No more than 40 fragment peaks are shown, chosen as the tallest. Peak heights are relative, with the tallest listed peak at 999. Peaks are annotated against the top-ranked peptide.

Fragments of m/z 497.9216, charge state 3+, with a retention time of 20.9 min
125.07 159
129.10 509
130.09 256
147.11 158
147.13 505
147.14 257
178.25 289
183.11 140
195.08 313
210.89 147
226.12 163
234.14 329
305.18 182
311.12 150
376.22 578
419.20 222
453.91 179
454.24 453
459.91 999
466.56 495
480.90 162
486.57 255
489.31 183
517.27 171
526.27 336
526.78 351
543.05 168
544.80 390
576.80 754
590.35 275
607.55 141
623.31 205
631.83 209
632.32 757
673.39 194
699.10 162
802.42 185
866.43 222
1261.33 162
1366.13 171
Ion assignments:
- 129.10: y1-H2O
- 130.09: y1-NH3
- 147.11: y1
- 195.08: b2-NH3
- 234.14: y2
- 305.18: y3
- 376.22: y4
- 459.91: y13+++
- 489.31: y5
- 517.27: y10-H2O++
- 526.27: y10++
- 526.78: y10++ M+1
- 544.80: y11-CH4SO++
- 576.80: y11++
- 590.35: y6
- 631.83: y12-H2O++
- 632.32: y12-NH3++
- 673.39: y7-CH4SO
- 866.43: y8
Sequences that fit:
1) NPQTGKEM[Oxidation]TIAASK | 0.99
Mass error: +2.1 ppm
Matched intensity: 60%
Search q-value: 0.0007
Observed mass: 1490.743 Da

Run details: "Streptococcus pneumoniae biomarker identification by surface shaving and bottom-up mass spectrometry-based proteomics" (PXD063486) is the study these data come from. Sample: Streptococcus pneumoniae. Surface proteomics of 11 genetically diverse clinical Streptococcus pneumoniae strains, selected by pan-genome analysis, to find species-specific protein and peptide biomarkers for diagnostics and treatment targets. Each strain was surface-shaved with trypsin in three biological replicates and analysed by label-free LC-MS/MS. Experimental condition: strain: CCUG 17113; material: intact cells (surface-shaved peptides); medium: Columbia agar with 5% horse blood; time: 18 h (stationary phase); extract: trypsin surface shaving; method: Orbitrap Fusion Lumos, DDA. For digestion, trypsin was used.